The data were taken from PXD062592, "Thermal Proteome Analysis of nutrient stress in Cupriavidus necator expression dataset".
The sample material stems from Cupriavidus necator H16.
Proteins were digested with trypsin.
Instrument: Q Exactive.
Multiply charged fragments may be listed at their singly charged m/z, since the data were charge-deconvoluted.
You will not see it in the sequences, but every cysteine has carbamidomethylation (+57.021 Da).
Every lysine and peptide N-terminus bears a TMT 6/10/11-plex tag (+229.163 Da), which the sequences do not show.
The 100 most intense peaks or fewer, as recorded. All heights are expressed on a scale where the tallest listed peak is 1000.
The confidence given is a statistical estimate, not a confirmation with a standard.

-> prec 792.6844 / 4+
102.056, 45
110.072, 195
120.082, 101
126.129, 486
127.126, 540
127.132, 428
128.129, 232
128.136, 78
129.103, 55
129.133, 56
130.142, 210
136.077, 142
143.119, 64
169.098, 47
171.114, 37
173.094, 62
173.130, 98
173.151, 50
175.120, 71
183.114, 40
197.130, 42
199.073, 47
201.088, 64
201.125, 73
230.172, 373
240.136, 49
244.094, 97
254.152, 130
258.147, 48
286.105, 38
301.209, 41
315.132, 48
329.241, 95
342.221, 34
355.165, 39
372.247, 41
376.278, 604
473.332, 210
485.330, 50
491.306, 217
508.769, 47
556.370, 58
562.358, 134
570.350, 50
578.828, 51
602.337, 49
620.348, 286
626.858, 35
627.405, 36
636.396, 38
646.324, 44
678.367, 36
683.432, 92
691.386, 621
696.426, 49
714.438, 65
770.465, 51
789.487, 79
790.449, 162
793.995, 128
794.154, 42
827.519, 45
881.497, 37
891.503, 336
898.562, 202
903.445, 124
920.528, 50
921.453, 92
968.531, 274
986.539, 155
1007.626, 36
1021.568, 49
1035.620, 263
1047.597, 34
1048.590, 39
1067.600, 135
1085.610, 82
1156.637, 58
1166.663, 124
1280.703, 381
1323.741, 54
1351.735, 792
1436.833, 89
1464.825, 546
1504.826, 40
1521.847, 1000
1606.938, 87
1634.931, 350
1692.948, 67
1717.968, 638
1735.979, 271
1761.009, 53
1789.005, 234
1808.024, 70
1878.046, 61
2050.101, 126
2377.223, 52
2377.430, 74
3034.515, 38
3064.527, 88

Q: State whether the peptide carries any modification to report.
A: Nope.

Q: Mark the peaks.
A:
mz,ion
376.278,y1
491.306,y2
620.348,y3
691.386,y4
790.449,y5
891.503,y6
1047.597,y8
301.209,b1
372.247,b2
485.330,b3
556.370,b4
627.405,b5
714.438,b6
827.519,b7
898.562,b8
1035.620,b9
1166.663,b10
1280.703,b11
1351.735,b12
1464.825,b13
1521.847,b14
1634.931,b15
1735.979,b16
1878.046,b18
2050.101,b20
602.337,y3-H2O
696.426,b6-H2O
1504.826,b14-NH3
1717.968,b16-H2O
1789.005,b17-H2O
1007.626,a9
1323.741,a12
1436.833,a13
1606.938,a15
143.119,int(LG-CO)
171.114,int(LG)
173.094,int(TA)
173.130,int(SL-CO)
183.114,int(SL-H2O)
201.088,int(AE)
201.125,int(SL)
240.136,int(GVT-H2O)
244.094,int(AGD)
258.147,int(GVT)
315.132,int(AAGD)
102.056,Imm-E
110.072,Imm-H
230.172,intact tag
126.129,reporter
127.126,reporter
127.132,reporter
128.129,reporter
128.136,reporter
129.133,reporter
130.142,reporter

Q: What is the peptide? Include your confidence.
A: AALAASLAHMNALGLTAAGDAGVTVAEDK 99%